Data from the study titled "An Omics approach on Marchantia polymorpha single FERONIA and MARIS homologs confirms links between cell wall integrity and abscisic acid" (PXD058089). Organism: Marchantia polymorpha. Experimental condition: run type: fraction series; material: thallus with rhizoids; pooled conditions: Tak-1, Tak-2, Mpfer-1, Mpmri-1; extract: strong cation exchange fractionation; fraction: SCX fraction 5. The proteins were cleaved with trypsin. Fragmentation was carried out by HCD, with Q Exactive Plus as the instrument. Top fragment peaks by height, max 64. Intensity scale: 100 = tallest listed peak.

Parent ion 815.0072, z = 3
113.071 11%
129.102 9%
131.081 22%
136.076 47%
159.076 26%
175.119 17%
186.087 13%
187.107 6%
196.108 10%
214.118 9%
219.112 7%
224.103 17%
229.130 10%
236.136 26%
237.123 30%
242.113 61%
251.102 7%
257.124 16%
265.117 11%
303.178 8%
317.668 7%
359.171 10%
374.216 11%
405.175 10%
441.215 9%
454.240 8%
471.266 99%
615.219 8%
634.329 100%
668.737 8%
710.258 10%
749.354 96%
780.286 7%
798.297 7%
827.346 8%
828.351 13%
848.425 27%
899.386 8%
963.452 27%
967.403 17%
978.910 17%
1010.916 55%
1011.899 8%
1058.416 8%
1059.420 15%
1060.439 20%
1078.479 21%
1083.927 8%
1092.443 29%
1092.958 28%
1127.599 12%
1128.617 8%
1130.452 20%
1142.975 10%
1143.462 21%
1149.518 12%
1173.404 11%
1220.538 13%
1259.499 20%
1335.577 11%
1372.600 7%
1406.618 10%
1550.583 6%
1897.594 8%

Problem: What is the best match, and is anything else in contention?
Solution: GTTYSNM[Oxidation]EHADAADDVDYPAGAR
Confidence in the match: 99%

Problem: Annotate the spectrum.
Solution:
- y6, 634.329
- y5, 471.266
- y7, 749.354
- b3-H2O, 242.113
- y19^2, 1010.916
- immonium Y, 136.076
- TY-CO internal, 237.123
- y20^2, 1092.443
- y8, 848.425
- y9, 963.452
- b2, 159.076
- y5^2, 236.136
- a2, 131.081
- y10, 1078.479
- y1, 175.119
- y18^2, 967.403
- y16-NH3^2, 828.351
- y12, 1220.538
- y11, 1149.518
- TY internal, 265.117
- y13, 1335.577
- y4, 374.216
- y2-NH3, 229.130
- y21^2, 1142.975
- y14, 1406.618
- b4-H2O, 405.175
- y20-NH3^2, 1083.927
- y5-NH3, 454.240
- y3, 303.178
- b15^2, 798.297
- y6^2, 317.668
- YS internal, 251.102

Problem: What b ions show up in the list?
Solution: b2 and b15.

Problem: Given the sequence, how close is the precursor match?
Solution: Theoretical m/z 815.0083; mass error -1.3 ppm.